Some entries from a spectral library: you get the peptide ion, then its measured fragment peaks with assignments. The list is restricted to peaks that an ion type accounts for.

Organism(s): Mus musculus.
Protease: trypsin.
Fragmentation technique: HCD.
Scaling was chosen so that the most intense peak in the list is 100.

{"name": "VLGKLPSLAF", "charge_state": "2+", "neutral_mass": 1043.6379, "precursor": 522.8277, "peaks": [
  {"Mz": 120.0808, "I": 100.0, "ann": "immonium F"},
  {"Mz": 157.0970, "I": 7.1, "ann": "internal-PS-CO"},
  {"Mz": 166.0861, "I": 67.8, "ann": "y1"},
  {"Mz": 173.1283, "I": 10.5, "ann": "internal-SL-CO"},
  {"Mz": 185.0918, "I": 4.0, "ann": "internal-PS"},
  {"Mz": 185.1280, "I": 3.4, "ann": "internal-LA"},
  {"Mz": 185.1646, "I": 58.3, "ann": "a2"},
  {"Mz": 186.1233, "I": 8.0, "ann": "internal-GK"},
  {"Mz": 201.1231, "I": 11.5, "ann": "internal-SL"},
  {"Mz": 213.1595, "I": 17.3, "ann": "b2"},
  {"Mz": 237.1230, "I": 23.8, "ann": "y2"},
  {"Mz": 280.1641, "I": 6.7, "ann": "internal-LPS-H2O"},
  {"Mz": 298.1759, "I": 9.3, "ann": "internal-LPS"},
  {"Mz": 299.2074, "I": 4.2, "ann": "internal-LGK"},
  {"Mz": 369.2125, "I": 13.2, "ann": "internal-PSLA"},
  {"Mz": 412.2911, "I": 4.6, "ann": "internal-LGKL"},
  {"Mz": 511.3594, "I": 9.2, "ann": "b5"},
  {"Mz": 534.2916, "I": 20.4, "ann": "y5"},
  {"Mz": 647.3757, "I": 4.2, "ann": "y6"},
  {"Mz": 677.4338, "I": 4.5, "ann": "b7-H2O"},
  {"Mz": 695.4445, "I": 11.1, "ann": "b7"},
  {"Mz": 808.5279, "I": 9.5, "ann": "b8"},
  {"Mz": 832.4916, "I": 15.2, "ann": "y8"},
  {"Mz": 879.5641, "I": 4.5, "ann": "b9"},
  {"Mz": 945.5672, "I": 5.0, "ann": "y9"}
]}
Confidence: very high

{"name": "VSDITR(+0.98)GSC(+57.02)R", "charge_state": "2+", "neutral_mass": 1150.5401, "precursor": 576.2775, "peaks": [
  {"Mz": 159.1129, "I": 41.2, "ann": "a2"},
  {"Mz": 169.0973, "I": 13.1, "ann": "b2-H2O"},
  {"Mz": 175.1190, "I": 38.0, "ann": "y1"},
  {"Mz": 187.1078, "I": 29.5, "ann": "b2"},
  {"Mz": 201.1234, "I": 41.5, "ann": "internal-DI-CO"},
  {"Mz": 203.0663, "I": 6.0, "ann": "internal-SD"},
  {"Mz": 215.1389, "I": 9.0, "ann": "internal-IT"},
  {"Mz": 229.1181, "I": 9.0, "ann": "internal-DI"},
  {"Mz": 284.1242, "I": 49.5, "ann": "b3-H2O"},
  {"Mz": 302.1346, "I": 82.6, "ann": "b3"},
  {"Mz": 316.1486, "I": 10.1, "ann": "internal-SDI"},
  {"Mz": 335.1492, "I": 9.1, "ann": "y2"},
  {"Mz": 417.1985, "I": 10.0, "ann": "y7-NH3^2"},
  {"Mz": 422.1814, "I": 13.7, "ann": "y3"},
  {"Mz": 479.2031, "I": 100.0, "ann": "y4"},
  {"Mz": 619.2614, "I": 20.3, "ann": "y5-NH3"},
  {"Mz": 636.2877, "I": 23.1, "ann": "y5"},
  {"Mz": 720.3097, "I": 51.6, "ann": "y6-NH3"},
  {"Mz": 737.3355, "I": 61.4, "ann": "y6"},
  {"Mz": 833.3932, "I": 16.7, "ann": "y7-NH3"},
  {"Mz": 850.4199, "I": 13.1, "ann": "y7"},
  {"Mz": 948.4210, "I": 20.3, "ann": "y8-NH3"},
  {"Mz": 965.4481, "I": 10.5, "ann": "y8"},
  {"Mz": 1035.4512, "I": 16.1, "ann": "y9-NH3"},
  {"Mz": 1052.4708, "I": 8.3, "ann": "y9"}
]}
Confidence: high

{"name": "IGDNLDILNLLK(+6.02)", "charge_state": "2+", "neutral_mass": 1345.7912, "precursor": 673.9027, "peaks": [
  {"Mz": 135.1222, "I": 24.7, "ann": "y1-H2O"},
  {"Mz": 136.1065, "I": 21.6, "ann": "y1-NH3"},
  {"Mz": 143.1178, "I": 20.4, "ann": "a2"},
  {"Mz": 153.1328, "I": 48.5, "ann": "y1"},
  {"Mz": 171.1127, "I": 42.3, "ann": "b2"},
  {"Mz": 173.0556, "I": 11.0, "ann": "internal-GD"},
  {"Mz": 199.1808, "I": 10.0, "ann": "internal-IL-CO"},
  {"Mz": 200.1391, "I": 32.6, "ann": "internal-NL-CO"},
  {"Mz": 201.1234, "I": 13.4, "ann": "internal-LD-CO"},
  {"Mz": 227.1754, "I": 11.7, "ann": "internal-IL"},
  {"Mz": 228.1342, "I": 48.5, "ann": "internal-NL"},
  {"Mz": 229.1178, "I": 22.9, "ann": "internal-LD"},
  {"Mz": 230.0771, "I": 32.4, "ann": "internal-DN"},
  {"Mz": 266.2169, "I": 28.4, "ann": "y2"},
  {"Mz": 286.1391, "I": 22.2, "ann": "b3"},
  {"Mz": 287.0982, "I": 28.4, "ann": "internal-GDN"},
  {"Mz": 341.2181, "I": 48.5, "ann": "internal-ILN"},
  {"Mz": 342.2017, "I": 13.8, "ann": "internal-LDI"},
  {"Mz": 343.1610, "I": 16.7, "ann": "internal-DNL"},
  {"Mz": 372.1873, "I": 17.8, "ann": "a4"},
  {"Mz": 379.3012, "I": 22.4, "ann": "y3"},
  {"Mz": 383.1558, "I": 22.4, "ann": "b4-NH3"},
  {"Mz": 400.1824, "I": 36.2, "ann": "b4"},
  {"Mz": 454.3012, "I": 15.4, "ann": "internal-ILNL"},
  {"Mz": 456.2442, "I": 32.5, "ann": "internal-NLDI"},
  {"Mz": 476.3180, "I": 11.4, "ann": "y4-NH3"},
  {"Mz": 485.2726, "I": 13.1, "ann": "a5"},
  {"Mz": 493.3433, "I": 49.1, "ann": "y4"},
  {"Mz": 513.2661, "I": 14.3, "ann": "b5"},
  {"Mz": 606.4276, "I": 63.7, "ann": "y5"},
  {"Mz": 611.2652, "I": 20.6, "ann": "b6-NH3"},
  {"Mz": 628.2924, "I": 13.6, "ann": "b6"},
  {"Mz": 719.5107, "I": 40.6, "ann": "y6"},
  {"Mz": 741.3770, "I": 7.0, "ann": "b7"},
  {"Mz": 834.5388, "I": 100.0, "ann": "y7"},
  {"Mz": 947.6191, "I": 35.8, "ann": "y8"},
  {"Mz": 1061.6638, "I": 16.2, "ann": "y9"},
  {"Mz": 1176.6921, "I": 14.4, "ann": "y10"},
  {"Mz": 1233.7111, "I": 46.7, "ann": "y11"}
]}
Confidence: very high

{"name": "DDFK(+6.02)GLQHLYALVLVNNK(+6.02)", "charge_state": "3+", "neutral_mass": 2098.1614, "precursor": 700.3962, "peaks": [
  {"Mz": 110.0717, "I": 100.0, "ann": "immonium H"},
  {"Mz": 120.0810, "I": 76.7, "ann": "immonium F"},
  {"Mz": 135.1225, "I": 77.6, "ann": "y1-H2O"},
  {"Mz": 136.0757, "I": 16.8, "ann": "immonium Y"},
  {"Mz": 136.1065, "I": 7.2, "ann": "y1-NH3"},
  {"Mz": 143.1179, "I": 22.8, "ann": "internal-GL-CO"},
  {"Mz": 153.1329, "I": 9.9, "ann": "y1"},
  {"Mz": 171.1127, "I": 21.5, "ann": "internal-GL"},
  {"Mz": 185.1649, "I": 11.2, "ann": "internal-LV-CO"},
  {"Mz": 203.0663, "I": 8.1, "ann": "a2"},
  {"Mz": 213.1599, "I": 14.2, "ann": "internal-LV"},
  {"Mz": 231.0608, "I": 14.5, "ann": "b2"},
  {"Mz": 235.1078, "I": 8.1, "ann": "internal-YA"},
  {"Mz": 250.1491, "I": 10.0, "ann": "y2-NH3"},
  {"Mz": 267.1757, "I": 22.0, "ann": "y2"},
  {"Mz": 284.1966, "I": 7.8, "ann": "internal-ALV"},
  {"Mz": 348.1908, "I": 9.8, "ann": "internal-LYA"},
  {"Mz": 364.1916, "I": 12.4, "ann": "y3-NH3"},
  {"Mz": 381.2180, "I": 41.2, "ann": "y3"},
  {"Mz": 447.2601, "I": 6.8, "ann": "internal-YALV"},
  {"Mz": 474.2372, "I": 51.4, "ann": "b8^2"},
  {"Mz": 480.2871, "I": 24.1, "ann": "y4"},
  {"Mz": 530.7785, "I": 20.3, "ann": "b9^2"},
  {"Mz": 576.3448, "I": 8.1, "ann": "y5-NH3"},
  {"Mz": 593.3720, "I": 33.6, "ann": "y5"},
  {"Mz": 647.8298, "I": 24.6, "ann": "b11^2"},
  {"Mz": 692.4384, "I": 18.0, "ann": "y6"},
  {"Mz": 704.3723, "I": 19.1, "ann": "b12^2"},
  {"Mz": 753.9061, "I": 10.1, "ann": "b13^2"},
  {"Mz": 754.4061, "I": 10.7, "ann": "b13^2+i"},
  {"Mz": 793.3860, "I": 8.4, "ann": "b7-NH3"},
  {"Mz": 805.5234, "I": 16.5, "ann": "y7"},
  {"Mz": 810.4098, "I": 25.8, "ann": "b7"},
  {"Mz": 876.5621, "I": 20.5, "ann": "y8"},
  {"Mz": 947.4666, "I": 18.6, "ann": "b8"},
  {"Mz": 1039.6244, "I": 32.3, "ann": "y9"}
]}
Confidence: very high

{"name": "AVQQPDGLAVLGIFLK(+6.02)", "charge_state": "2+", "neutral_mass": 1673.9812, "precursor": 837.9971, "peaks": [
  {"Mz": 101.0713, "I": 51.7, "ann": "immonium Q"},
  {"Mz": 120.0808, "I": 17.6, "ann": "immonium F"},
  {"Mz": 135.1221, "I": 9.7, "ann": "y1-H2O"},
  {"Mz": 136.1062, "I": 5.1, "ann": "y1-NH3"},
  {"Mz": 143.1177, "I": 55.2, "ann": "a2"},
  {"Mz": 153.1327, "I": 11.2, "ann": "y1"},
  {"Mz": 171.1125, "I": 44.6, "ann": "b2"},
  {"Mz": 213.0864, "I": 5.1, "ann": "internal-PD"},
  {"Mz": 228.1336, "I": 8.0, "ann": "internal-VQ"},
  {"Mz": 257.1238, "I": 62.0, "ann": "internal-QQ"},
  {"Mz": 266.2162, "I": 9.0, "ann": "y2"},
  {"Mz": 270.1079, "I": 9.0, "ann": "internal-PDG"},
  {"Mz": 299.1708, "I": 60.1, "ann": "b3"},
  {"Mz": 318.1807, "I": 5.2, "ann": "internal-GIF"},
  {"Mz": 341.2184, "I": 6.2, "ann": "internal-GLAV"},
  {"Mz": 383.1916, "I": 9.2, "ann": "internal-PDGL"},
  {"Mz": 409.2183, "I": 4.9, "ann": "b4-H2O"},
  {"Mz": 413.2844, "I": 24.4, "ann": "y3"},
  {"Mz": 427.2295, "I": 12.4, "ann": "b4"},
  {"Mz": 454.2293, "I": 12.2, "ann": "internal-PDGLA"},
  {"Mz": 526.3679, "I": 5.9, "ann": "y4"},
  {"Mz": 553.2979, "I": 14.1, "ann": "internal-PDGLAV"},
  {"Mz": 583.3915, "I": 25.4, "ann": "y5"},
  {"Mz": 679.9090, "I": 13.9, "ann": "y13-H2O^2"},
  {"Mz": 696.4732, "I": 24.1, "ann": "y6"},
  {"Mz": 743.9389, "I": 7.3, "ann": "y14-H2O^2"},
  {"Mz": 795.5427, "I": 15.4, "ann": "y7"},
  {"Mz": 866.5803, "I": 23.2, "ann": "y8"},
  {"Mz": 1036.6835, "I": 17.8, "ann": "y10"},
  {"Mz": 1151.7102, "I": 8.3, "ann": "y11"},
  {"Mz": 1248.7645, "I": 100.0, "ann": "y12"},
  {"Mz": 1359.8032, "I": 9.8, "ann": "y13-NH3"}
]}
Confidence: very high